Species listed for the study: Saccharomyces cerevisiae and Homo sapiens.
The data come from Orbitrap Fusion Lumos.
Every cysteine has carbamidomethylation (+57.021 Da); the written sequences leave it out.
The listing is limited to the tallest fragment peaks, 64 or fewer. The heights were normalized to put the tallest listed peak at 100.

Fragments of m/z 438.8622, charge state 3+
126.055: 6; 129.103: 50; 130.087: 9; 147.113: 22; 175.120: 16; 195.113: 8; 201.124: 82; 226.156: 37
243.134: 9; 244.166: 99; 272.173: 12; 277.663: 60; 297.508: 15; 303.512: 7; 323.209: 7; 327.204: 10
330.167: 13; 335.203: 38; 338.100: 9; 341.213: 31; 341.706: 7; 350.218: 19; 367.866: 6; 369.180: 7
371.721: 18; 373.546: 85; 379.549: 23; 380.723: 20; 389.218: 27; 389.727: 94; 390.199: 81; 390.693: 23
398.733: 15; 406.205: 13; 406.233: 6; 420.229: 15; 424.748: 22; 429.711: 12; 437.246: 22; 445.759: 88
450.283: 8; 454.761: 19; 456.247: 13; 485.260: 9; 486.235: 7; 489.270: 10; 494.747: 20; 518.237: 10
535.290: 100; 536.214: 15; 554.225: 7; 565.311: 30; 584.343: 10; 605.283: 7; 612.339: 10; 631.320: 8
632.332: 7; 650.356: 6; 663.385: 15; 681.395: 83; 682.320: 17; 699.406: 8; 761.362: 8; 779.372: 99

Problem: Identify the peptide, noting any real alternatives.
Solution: KT[+79.9663]PEPKPT[+79.9663]EK (very strong)

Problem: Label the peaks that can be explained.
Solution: 535.290 b5-H3PO4; 779.372 y6; 681.395 y6-H3PO4; 129.103 y1-H2O; 147.113 y1; 380.723 b7-H3PO4^2+; 682.320 y5; 663.385 b6-H3PO4; 536.214 b4; 406.205 precursor-H3PO4^3+; 456.247 y4-H3PO4; 429.711 b7^2+; 584.343 y5-H3PO4; 130.087 y1-NH3; 761.362 b6; 323.209 internal-PKP; 554.225 y4

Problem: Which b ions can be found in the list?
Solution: b4, b6 and b7.

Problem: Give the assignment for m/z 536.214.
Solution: The signal at m/z 536.214 corresponds to b4, namely the first 4 residues (KTPE), charge 1+.

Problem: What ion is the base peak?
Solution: What appears at m/z 535.290 is b5-H3PO4, namely the first 5 residues (KTPEP), charge 1+ after loss of phosphoric acid.